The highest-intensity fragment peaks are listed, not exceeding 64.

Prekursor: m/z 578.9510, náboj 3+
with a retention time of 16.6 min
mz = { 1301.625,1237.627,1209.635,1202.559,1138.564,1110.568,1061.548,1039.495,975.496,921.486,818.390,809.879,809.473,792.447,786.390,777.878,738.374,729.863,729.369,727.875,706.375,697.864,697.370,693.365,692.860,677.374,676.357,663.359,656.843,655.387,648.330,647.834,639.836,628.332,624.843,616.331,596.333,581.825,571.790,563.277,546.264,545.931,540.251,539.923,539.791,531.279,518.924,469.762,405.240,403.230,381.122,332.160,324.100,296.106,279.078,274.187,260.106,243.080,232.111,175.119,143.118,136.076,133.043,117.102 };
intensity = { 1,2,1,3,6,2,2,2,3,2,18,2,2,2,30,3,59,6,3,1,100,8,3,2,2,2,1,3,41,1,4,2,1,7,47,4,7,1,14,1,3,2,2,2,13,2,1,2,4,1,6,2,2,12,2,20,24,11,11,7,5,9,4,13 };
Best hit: VC[+57.0215]YGLGM[+15.9949]EHLREVR
Reliability: 0.99
PTMs: carbamidomethylation on C2 and oxidation on M7
Chemical formula: C73H119N23O22S2
Error: -1.7 ppm
Intensity explained: 83%
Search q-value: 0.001
Measured neutral mass: 1733.831 Da
Order not fixed by the main ion series: G6-M7, H9-R11
Fragment matches:
133.043	Imm-C(cam)
136.076	Imm-Y
175.119	y1
232.111	a2
260.106	b2
274.187	y2
296.106	int(C[+57.0215]Y-CO)
324.100	int(C[+57.0215]Y)
381.122	int(C[+57.0215]YG)
403.230	y3
405.240	y6++
469.762	y7++
539.791	y9-CH4SO++
545.931	y13+++
546.264	y13+++ 13C
563.277	y9-NH3++
571.790	y9++
596.333	y10-CH4SO++
624.843	y11-CH4SO++
628.332	y10++
647.834	y11-H2O++
648.330	y11-NH3++
655.387	y5-NH3
656.843	y11++
706.375	y12-CH4SO++
729.369	y12-H2O++
729.863	y12-NH3++
738.374	y12++
786.390	y13-CH4SO++
792.447	y6-NH3
809.473	y6
809.879	y13-NH3++
818.390	y13++
921.486	y7-NH3

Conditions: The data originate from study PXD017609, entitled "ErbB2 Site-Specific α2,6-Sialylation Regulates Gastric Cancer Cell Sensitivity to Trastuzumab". The biological source of the sample is Homo sapiens. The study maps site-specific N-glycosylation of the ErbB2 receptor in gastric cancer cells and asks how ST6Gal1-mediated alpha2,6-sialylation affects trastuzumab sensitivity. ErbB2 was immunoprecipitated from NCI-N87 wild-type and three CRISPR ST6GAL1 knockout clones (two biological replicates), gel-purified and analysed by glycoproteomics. Conditions of this sample: material: ErbB2 immunoprecipitate, gel band. The proteins were cleaved with trypsin. Fragmentation: HCD; instrument: Orbitrap Fusion.